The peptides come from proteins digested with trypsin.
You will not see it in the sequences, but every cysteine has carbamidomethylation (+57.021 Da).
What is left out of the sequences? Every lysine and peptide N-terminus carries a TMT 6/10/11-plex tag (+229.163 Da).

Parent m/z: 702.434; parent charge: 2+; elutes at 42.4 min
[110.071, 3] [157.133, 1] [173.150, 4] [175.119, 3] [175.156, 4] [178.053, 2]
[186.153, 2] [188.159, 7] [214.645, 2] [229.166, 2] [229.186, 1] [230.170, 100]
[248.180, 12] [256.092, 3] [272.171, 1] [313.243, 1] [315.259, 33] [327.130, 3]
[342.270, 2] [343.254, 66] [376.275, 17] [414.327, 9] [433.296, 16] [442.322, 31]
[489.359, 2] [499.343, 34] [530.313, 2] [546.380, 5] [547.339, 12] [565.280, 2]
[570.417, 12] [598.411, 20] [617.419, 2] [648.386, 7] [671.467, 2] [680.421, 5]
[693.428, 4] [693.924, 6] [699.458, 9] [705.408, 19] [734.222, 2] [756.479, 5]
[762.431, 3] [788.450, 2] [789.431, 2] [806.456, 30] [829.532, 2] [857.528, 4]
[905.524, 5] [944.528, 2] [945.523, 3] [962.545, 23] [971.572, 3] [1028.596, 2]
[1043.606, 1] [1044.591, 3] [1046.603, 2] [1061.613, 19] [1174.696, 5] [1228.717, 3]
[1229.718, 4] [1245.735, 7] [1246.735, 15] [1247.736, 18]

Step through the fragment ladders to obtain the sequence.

Precursor record: m/z 702.434 | charge 2+ | neutral mass 1402.853 Da.

y ladder as read from the C-terminus, with water plus a proton (19.018) as the base:
y1 376.275: +357.257 = K(+229.16)
y2 433.296: +57.021 = G
y3 547.339: +114.043 = N
y4 648.386: +101.047 = T
y5 705.408: +57.022 = G
y6 806.456: +101.048 = T
y7 905.524: +99.068 = V
y8 962.545: +57.021 = G
y9 1061.613: +99.068 = V
From the final y ion to the whole peptide (MH+): 342.25 = L/I with the terminal +229.16

b series, N-terminal end first, starting from the mass of a proton (1.007):
b1 343.254: +342.247 = L/I with the terminal +229.16
b2 442.322: +99.068 = V
b3 499.343: +57.021 = G
b4 598.411: +99.068 = V
b5 699.458: +101.047 = T
b6 756.479: +57.021 = G
b7 857.528: +101.049 = T
b8 971.572: +114.044 = N
b9 1028.596: +57.024 = G
(MH+ - H2O) less the final b ion: 357.25 = K(+229.16)

The peptide assignment is LVGVTGTNGK, for which the calculated mass is 1402.855 Da. Telling L from I takes more than these masses.

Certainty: 99%
Peak identities:
y1	376.28
y2	433.30
y3	547.34
y4	648.39
y5	705.41
y6	806.46
y7	905.52
y8	962.55
y9	1061.61
b1	343.25
b2	442.32
b3	499.34
b4	598.41
b5	699.46
b6	756.48
b7	857.53
b8	971.57
b9	1028.60
y3-NH3	530.31
y6-H2O	788.45
y6-NH3	789.43
y8-H2O	944.53
y8-NH3	945.52
y9-H2O	1043.61
y9-NH3	1044.59
a1	315.26
a2	414.33
a4	570.42
a5	671.47
a7	829.53
p-H2O++	693.43
p-NH3++	693.92
cleaved tag	230.17